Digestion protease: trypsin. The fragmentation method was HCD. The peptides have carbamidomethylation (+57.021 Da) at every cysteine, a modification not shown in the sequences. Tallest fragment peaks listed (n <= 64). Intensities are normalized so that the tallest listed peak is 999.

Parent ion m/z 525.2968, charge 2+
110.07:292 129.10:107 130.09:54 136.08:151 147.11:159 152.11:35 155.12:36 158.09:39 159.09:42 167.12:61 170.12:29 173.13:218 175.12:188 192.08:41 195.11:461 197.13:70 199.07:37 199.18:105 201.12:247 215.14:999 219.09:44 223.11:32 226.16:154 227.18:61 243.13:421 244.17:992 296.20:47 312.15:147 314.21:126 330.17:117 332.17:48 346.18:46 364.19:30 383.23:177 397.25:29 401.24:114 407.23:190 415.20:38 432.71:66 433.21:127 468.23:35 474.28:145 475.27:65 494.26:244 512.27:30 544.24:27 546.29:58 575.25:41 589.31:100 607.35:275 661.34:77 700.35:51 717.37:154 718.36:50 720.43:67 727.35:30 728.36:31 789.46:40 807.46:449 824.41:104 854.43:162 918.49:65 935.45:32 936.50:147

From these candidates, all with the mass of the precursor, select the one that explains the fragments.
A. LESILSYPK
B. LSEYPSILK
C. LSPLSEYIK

(A)

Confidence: secure
Peak assignments: {"129.10": "y1-H2O", "130.09": "y1-NH3", "136.08": "Imm-Y", "147.11": "y1", "173.13": "internal SI-CO", "199.18": "internal IL-CO", "201.12": "internal SI", "215.14": "a2", "226.16": "y2-H2O", "227.18": "internal IL", "243.13": "b2", "244.17": "y2", "296.20": "internal SIL-H2O", "312.15": "b3-H2O", "314.21": "internal SIL", "330.17": "b3", "346.18": "internal LSY-H2O", "364.19": "internal LSY", "401.24": "internal SILS", "407.23": "y3", "494.26": "y4", "607.35": "y5", "720.43": "y6", "789.46": "y7-H2O", "807.46": "y7", "918.49": "y8-H2O", "936.50": "y8"}